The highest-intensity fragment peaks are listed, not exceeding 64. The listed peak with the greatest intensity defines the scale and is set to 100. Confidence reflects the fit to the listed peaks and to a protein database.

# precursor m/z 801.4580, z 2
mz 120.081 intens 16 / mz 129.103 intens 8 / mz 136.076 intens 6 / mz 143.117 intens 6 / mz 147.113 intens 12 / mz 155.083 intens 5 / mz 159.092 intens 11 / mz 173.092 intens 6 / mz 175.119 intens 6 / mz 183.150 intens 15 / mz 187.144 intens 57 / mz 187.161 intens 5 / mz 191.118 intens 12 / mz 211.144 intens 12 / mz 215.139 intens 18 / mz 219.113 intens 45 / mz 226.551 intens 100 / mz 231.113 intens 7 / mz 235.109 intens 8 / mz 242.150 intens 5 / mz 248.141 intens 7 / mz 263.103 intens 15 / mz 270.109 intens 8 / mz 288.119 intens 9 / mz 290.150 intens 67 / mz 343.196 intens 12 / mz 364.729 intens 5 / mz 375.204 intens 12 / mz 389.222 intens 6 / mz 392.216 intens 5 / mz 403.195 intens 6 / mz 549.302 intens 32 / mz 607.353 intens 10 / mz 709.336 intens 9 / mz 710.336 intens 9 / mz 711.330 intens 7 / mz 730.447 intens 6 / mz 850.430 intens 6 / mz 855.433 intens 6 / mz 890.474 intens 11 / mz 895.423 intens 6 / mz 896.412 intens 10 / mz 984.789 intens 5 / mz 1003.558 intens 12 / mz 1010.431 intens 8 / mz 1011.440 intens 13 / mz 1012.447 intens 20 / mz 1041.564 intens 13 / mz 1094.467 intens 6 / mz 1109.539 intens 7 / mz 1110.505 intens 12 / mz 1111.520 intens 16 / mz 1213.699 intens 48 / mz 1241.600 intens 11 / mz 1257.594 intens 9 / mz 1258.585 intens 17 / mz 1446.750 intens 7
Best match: AFAVPIIC[+57.0215]GNTVVLK - secure
Bonds covered: 7 of 14
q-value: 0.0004
Residues whose order the peaks leave open: A1-F2, P5-I6, G9-L14
Fragment assignments: {"147.113": "y1", "730.447": "y7", "890.474": "y8", "1003.558": "y9", "1213.699": "y11", "607.353": "y11^2", "219.113": "b2", "290.150": "b3", "389.222": "b4", "129.103": "y1-18", "191.118": "a2", "120.081": "F immonium"}

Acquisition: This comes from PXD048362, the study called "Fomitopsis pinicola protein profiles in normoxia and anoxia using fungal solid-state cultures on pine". The material is from Fomitopsis pinicola. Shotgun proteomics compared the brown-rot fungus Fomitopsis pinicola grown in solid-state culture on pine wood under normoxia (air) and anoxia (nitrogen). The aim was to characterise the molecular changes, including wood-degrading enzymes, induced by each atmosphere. Proteins were subjected to digestion with trypsin. Instrument of acquisition: Orbitrap Exploris 480.